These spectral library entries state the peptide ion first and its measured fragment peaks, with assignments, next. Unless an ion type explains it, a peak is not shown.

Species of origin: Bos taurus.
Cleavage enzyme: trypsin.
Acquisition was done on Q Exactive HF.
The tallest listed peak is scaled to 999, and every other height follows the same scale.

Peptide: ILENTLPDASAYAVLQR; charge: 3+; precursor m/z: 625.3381
136.076 [951] "immonium Y"
175.119 [306] "y1"
185.092 [72] "internal PD-CO"
187.144 [86] "internal TL-CO"
199.181 [269] "a2"
207.114 [214] "internal AY-CO"
211.146 [68] "internal LP"
213.087 [230] "internal PD"
215.139 [77] "internal TL"
227.175 [163] "b2"
235.109 [171] "internal AY"
284.126 [166] "internal PDA"
286.152 [143] "y2-NH3"
303.178 [182] "y2"
322.140 [87] "internal SAY"
416.262 [387] "y3"
515.330 [678] "y4"
553.300 [145] "b5-H2O"
571.311 [138] "b5"
586.368 [999] "y5"
595.807 [80] "y11²⁺"
666.385 [137] "b6-H2O"
667.368 [142] "b6-NH3"
684.393 [223] "b6"
749.429 [732] "y6"
820.461 [277] "y7"
907.496 [190] "y8"
978.535 [89] "y9"
1036.538 [104] "b10-H2O"
1093.556 [97] "y10"
1190.614 [270] "y11"
P(correct): 0.99